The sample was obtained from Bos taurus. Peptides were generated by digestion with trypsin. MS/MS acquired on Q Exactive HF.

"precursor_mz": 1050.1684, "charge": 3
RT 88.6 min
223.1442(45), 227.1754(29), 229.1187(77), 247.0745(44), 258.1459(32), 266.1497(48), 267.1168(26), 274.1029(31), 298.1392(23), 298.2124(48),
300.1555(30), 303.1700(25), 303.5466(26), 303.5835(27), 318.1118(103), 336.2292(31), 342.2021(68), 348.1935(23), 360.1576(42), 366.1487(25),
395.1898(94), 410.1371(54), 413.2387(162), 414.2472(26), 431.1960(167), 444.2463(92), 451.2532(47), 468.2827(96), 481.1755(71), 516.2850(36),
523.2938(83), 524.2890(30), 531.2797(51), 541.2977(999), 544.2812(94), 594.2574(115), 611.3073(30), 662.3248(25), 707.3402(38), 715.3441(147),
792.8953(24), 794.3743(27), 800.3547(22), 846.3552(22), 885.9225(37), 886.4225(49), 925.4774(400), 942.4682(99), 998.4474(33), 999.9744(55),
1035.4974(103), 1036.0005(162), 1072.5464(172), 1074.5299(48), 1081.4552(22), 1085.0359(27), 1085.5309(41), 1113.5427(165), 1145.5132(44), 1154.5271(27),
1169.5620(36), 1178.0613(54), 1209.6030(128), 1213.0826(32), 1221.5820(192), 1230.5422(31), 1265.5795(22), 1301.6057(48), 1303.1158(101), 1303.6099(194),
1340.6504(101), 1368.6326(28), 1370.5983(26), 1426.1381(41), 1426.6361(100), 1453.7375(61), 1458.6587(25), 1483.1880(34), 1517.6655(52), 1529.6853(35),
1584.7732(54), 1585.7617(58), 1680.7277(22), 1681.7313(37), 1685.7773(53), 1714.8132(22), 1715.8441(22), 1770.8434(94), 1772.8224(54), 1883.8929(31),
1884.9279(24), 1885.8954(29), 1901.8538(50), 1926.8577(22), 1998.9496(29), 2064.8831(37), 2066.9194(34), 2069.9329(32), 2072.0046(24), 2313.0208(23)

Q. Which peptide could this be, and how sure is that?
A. ALIDMYSEGVADLGEMIMHFPLC[Propionamide]PPAEK
Match confidence: very strong

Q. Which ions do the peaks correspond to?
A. internal LI 227.18, internal ID 229.12, internal DM 247.07, y2-H2O 258.15, internal PPA 266.15, internal SEG 274.10, internal PAE 298.14, b3 298.21, internal ADL 300.16, internal GEM 318.11, internal LID 342.20, internal IDM 360.16, internal PPAE 395.19, internal DMY 410.14, b4 413.24, internal LGEM 431.20, y4 444.25, a5 516.29, y5-H2O 523.29, y5 541.30, b5 544.28, y11-NH3²⁺ 662.32, b6 707.34, y6 715.34, y13²⁺ 792.90, b7 794.37, y15²⁺ 885.92, y15²⁺ iso1 886.42, y8 925.48, y16²⁺ 942.47, y17²⁺ 999.97, y18²⁺ 1035.50, y18²⁺ iso1 1036.00, y9 1072.55, y19²⁺ 1085.04, y19²⁺ iso1 1085.53, y20²⁺ 1113.54, y21-NH3²⁺ 1169.56, y21²⁺ 1178.06, y10 1209.60, y22-NH3²⁺ 1213.08, y22²⁺ 1221.58, b12 1265.58, y23²⁺ 1303.12, y23²⁺ iso1 1303.61, y11 1340.65, y24²⁺ 1368.63, y25²⁺ 1426.14, y25²⁺ iso1 1426.64, y12 1453.74, y13 1584.77, y15 1770.84, y17 1998.95

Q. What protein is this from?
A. Glutathione S-transferase A1 (GSTA1, Q28035), residues 90 to 117.

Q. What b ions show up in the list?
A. b3, b4, b5, b6, b7 and b12.

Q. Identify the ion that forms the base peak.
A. m/z 541.2977 corresponds to y5, i.e. the last 5 residues (PPAEK), charge 1+.

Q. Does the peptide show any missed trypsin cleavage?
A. None were missed.